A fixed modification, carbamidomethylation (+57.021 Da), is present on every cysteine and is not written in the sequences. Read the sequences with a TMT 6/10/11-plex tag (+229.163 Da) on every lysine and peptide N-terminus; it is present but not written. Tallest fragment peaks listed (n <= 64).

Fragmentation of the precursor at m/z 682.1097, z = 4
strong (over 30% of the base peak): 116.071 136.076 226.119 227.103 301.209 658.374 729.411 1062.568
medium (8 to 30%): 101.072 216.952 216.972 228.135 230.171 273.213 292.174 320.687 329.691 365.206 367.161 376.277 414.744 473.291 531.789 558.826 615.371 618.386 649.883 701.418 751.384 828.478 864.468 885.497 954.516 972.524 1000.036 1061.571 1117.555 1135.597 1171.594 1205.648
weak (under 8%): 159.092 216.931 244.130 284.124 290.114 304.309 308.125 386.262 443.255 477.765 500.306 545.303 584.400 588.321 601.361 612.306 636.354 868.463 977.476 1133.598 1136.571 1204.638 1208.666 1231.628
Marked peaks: {"101.072": "imm Q", "116.071": "y1", "136.076": "imm Y", "226.119": "y2-H2O", "227.103": "y2-NH3", "228.135": "internal-VQ", "230.171": "tag ion", "244.130": "y2", "284.124": "internal-PEG", "290.114": "internal-GSY-H2O", "308.125": "internal-GSY", "386.262": "b2", "473.291": "internal-DK", "500.306": "b3", "588.321": "internal-DKD", "612.306": "y6-H2O", "636.354": "internal-YDK", "658.374": "b5", "701.418": "a6", "729.411": "b6", "751.384": "internal-YDKD", "828.478": "b7", "885.497": "b8", "954.516": "b9-H2O", "972.524": "b9", "1000.036": "b15²⁺", "1135.597": "b10"}
Leading candidate: GVNTGAVGSYIYDKDPEGTVQP (high, 99%)
Molecular formula: C115[13C]8H191N27[15N]2O40
Calculated monoisotopic mass: 2724.4012 Da
Precursor mass error: +3.1 ppm
Bonds covered: 11 of 21
Residues the ladder does not order: G1-V2, T4-G5, I11-D15, P16-V20

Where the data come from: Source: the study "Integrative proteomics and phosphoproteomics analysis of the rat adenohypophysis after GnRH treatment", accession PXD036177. Derived from Rattus norvegicus. Recorded for this sample: material: adenohypophysis; multiplexed conditions: negative control and GnRH (gonadorelin) treated. Proteolysis was carried out with trypsin. Fragmentation was carried out by HCD, with Q Exactive HF as the instrument.